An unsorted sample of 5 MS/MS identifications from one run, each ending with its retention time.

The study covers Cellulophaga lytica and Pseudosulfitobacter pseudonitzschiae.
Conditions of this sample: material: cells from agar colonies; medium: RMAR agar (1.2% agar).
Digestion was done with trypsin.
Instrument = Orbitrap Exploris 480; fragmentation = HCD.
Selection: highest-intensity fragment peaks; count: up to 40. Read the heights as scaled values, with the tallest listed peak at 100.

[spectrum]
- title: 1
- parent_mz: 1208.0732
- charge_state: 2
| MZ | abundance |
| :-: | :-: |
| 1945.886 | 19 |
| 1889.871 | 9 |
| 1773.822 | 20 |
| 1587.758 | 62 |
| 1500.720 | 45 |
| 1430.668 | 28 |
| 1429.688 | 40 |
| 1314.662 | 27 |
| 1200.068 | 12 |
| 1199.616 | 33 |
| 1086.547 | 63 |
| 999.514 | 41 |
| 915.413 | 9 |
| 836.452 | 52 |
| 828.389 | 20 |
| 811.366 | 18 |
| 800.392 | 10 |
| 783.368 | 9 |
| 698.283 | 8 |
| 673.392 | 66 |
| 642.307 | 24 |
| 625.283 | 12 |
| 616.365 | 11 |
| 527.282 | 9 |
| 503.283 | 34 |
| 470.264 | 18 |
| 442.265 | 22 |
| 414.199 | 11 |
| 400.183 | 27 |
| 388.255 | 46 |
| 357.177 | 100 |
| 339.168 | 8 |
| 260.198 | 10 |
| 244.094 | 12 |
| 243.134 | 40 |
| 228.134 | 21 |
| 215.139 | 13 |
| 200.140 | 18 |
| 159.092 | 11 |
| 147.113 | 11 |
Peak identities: y1 +K 147.113 | y2 +I 260.198 | y4 +GA 388.255 | y5 +D 503.283 | y6 +L 616.365 | y7 +G 673.392 | y8 +Y 836.452 | y9 +Y 999.514 | y10 +S 1086.547 | y11 +L 1199.616 | y12 +D 1314.662 | y13 +D 1429.688 | y14 +A 1500.720 | y15 +S 1587.758 | y16 +W 1773.822 | y18 +GD 1945.886 | b2 +IE 243.134 | b3 +N 357.177 | b4 +L 470.264 | b5 +G 527.282 | b6 +D 642.307 | b7 +W 828.389 | b8 +S 915.413 | b3-H2O 339.168 | b6-NH3 625.283 | b7-NH3 811.366 | a2 215.139 | a4 442.265 | a7 800.392 | int NL-CO 200.140 | int NL 228.134 | int EN 244.094 | int NLGD 400.183 | int ENLG 414.199 | imm W 159.092
Best match: IENLGDWSADDLSYYGLDGAIK
Probability: 0.99
Recorded at 44.3 min

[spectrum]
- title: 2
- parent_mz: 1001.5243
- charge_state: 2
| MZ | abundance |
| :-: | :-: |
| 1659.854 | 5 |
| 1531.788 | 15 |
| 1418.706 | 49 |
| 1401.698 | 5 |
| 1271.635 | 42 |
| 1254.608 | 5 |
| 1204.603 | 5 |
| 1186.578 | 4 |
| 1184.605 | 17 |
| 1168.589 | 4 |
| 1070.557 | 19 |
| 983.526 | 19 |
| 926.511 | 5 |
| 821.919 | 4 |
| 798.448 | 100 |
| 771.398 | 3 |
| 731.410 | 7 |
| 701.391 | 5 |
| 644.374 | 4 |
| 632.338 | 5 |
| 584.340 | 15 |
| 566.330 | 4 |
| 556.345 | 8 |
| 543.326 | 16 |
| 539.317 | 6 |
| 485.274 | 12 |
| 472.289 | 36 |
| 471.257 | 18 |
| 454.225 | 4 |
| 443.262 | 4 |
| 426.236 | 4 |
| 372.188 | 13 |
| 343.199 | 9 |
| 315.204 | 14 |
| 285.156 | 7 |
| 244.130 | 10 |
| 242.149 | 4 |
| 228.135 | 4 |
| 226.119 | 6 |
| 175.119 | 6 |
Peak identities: y1 +R 175.119 | y4 +PTV 472.289 | y5 +A 543.326 | y6 +T 644.374 | y7 +G 701.391 | y8 +P 798.448 | y9 +Q 926.511 | y10 +G 983.526 | y11 +S 1070.557 | y12 +N 1184.605 | y13 +S 1271.635 | y14 +F 1418.706 | y15 +I 1531.788 | y16 +Q 1659.854 | b3 +VSG 244.130 | b4 +V 343.199 | b5 +Q 471.257 | b6 +I 584.340 | b7 +F 731.410 | b12 1204.603 | y13-NH3 1254.608 | y16-NH3(2+) 821.919 | b3-H2O 226.119 | b6-H2O 566.330 | b12-H2O 1186.578 | a4 315.204 | a5 443.262 | a6 556.345 | int VQ 228.135 | int QI 242.149 | int GVQ 285.156 | int SGVQ 372.188
Best match: VSGVQIFSNSGQPGTAPTVR
Probability: 0.99
Recorded at 28.2 min

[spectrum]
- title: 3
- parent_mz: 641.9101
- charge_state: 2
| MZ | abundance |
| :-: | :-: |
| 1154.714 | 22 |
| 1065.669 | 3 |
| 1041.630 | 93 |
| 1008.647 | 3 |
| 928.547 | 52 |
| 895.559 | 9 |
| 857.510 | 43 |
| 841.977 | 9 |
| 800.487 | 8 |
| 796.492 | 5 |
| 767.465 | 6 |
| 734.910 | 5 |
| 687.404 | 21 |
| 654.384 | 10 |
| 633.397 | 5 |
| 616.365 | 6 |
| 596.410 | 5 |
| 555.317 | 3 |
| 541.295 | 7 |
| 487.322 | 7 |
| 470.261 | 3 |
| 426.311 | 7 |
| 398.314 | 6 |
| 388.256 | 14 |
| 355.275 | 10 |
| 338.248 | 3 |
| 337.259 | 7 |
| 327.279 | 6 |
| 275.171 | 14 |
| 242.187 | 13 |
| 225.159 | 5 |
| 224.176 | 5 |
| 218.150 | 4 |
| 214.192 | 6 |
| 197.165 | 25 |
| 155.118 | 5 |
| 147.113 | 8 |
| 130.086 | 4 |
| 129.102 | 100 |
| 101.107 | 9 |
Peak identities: y1 +K 147.113 | y2 +A 218.150 | y3 +G 275.171 | y4 +I 388.256 | y5 +V 487.322 | y6 +E 616.365 | y7 +A 687.404 | y8 +I 800.487 | y9 +G 857.510 | y10 +A 928.547 | y11 +L 1041.630 | y12 +I 1154.714 | b2 +KI 242.187 | b3 +L 355.275 | b4 +A 426.311 | b6 +GI 596.410 | b8 +AE 796.492 | b9 +V 895.559 | b10 +I 1008.647 | b11 +G 1065.669 | y1-H2O 129.102 | y1-NH3 130.086 | b2-H2O 224.176 | b2-NH3 225.159 | b3-H2O 337.259 | b3-NH3 338.248 | a1 101.107 | a2 214.192 | a3 327.279 | a4 398.314 | parent-NH3(2+) 633.397
Best match: KILAGIAEVIGAK
Probability: 0.99
Recorded at 31.4 min

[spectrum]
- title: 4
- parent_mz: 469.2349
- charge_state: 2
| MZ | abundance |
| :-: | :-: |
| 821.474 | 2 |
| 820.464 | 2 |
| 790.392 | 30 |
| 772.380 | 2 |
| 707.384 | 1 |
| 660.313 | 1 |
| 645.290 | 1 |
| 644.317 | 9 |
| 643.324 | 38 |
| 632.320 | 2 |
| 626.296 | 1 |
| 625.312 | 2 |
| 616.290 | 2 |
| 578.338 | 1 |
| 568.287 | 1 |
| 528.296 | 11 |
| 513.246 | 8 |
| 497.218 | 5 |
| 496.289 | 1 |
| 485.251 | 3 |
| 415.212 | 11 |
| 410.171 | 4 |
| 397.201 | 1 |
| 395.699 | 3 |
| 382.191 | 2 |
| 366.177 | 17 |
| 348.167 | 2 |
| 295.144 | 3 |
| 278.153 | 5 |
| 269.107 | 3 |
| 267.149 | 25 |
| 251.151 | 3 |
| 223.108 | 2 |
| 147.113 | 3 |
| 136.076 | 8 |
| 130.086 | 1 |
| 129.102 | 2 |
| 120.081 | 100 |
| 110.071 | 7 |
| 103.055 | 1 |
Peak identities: y1 +K 147.113 | y2 +M 278.153 | y3 +H 415.212 | y4 +L 528.296 | y5 +D 643.324 | y6 +F 790.392 | y6(2+) 395.699 | b2 +FF 295.144 | b3 +D 410.171 | b5 +LH 660.313 | y1-H2O 129.102 | y1-NH3 130.086 | y3-H2O 397.201 | y5-H2O 625.312 | y5-NH3 626.296 | y6-H2O 772.380 | a2 267.149 | a5 632.320 | int LH 251.151 | int HM 269.107 | int DLH 366.177 | int LHM 382.191 | int DLHM 497.218 | int FDLH 513.246 | imm H 110.071 | imm F 120.081
Best match: FFDLHMK
Probability: 0.99
Recorded at 28.1 min

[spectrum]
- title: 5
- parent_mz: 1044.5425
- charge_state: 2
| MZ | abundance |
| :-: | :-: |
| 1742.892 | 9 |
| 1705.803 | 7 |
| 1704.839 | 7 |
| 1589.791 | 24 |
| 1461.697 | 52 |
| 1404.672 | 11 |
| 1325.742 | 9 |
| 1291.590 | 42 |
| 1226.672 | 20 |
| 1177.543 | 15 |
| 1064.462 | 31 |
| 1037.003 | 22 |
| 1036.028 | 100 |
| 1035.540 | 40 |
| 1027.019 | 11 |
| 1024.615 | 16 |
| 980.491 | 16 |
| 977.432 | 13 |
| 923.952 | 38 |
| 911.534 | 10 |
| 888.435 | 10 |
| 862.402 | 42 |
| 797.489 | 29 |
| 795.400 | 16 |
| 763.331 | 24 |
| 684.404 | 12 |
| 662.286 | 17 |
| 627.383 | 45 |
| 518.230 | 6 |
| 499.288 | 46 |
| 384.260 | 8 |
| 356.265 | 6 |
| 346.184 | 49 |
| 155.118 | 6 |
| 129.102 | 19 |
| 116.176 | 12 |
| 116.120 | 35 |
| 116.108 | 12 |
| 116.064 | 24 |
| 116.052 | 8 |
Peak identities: y3 +NGR 346.184 | y5 +GD 518.230 | y7 +GS 662.286 | y8 +T 763.331 | y9 +V 862.402 | y10 +D 977.432 | y11 +S 1064.462 | y12 +L 1177.543 | y13 +N 1291.590 | y14 +I 1404.672 | y15 +G 1461.697 | y16 +K 1589.791 | y16(2+) 795.400 | y18(2+) +AD 888.435 | y19(2+) +A 923.952 | y20(2+) +I 980.491 | b4 384.260 | b5 +D 499.288 | b6 +K 627.383 | b7 +G 684.404 | b8 +I 797.489 | b9 +N 911.534 | b10 +L 1024.615 | b12 +SD 1226.672 | b13 +V 1325.742 | b18 1742.892 | a4 356.265 | parent-H2O(2+) 1035.540 | parent-NH3(2+) 1036.028
Best match: KIAADKGINLSDVTGSGDNGR
Probability: 0.99
Recorded at 21.5 min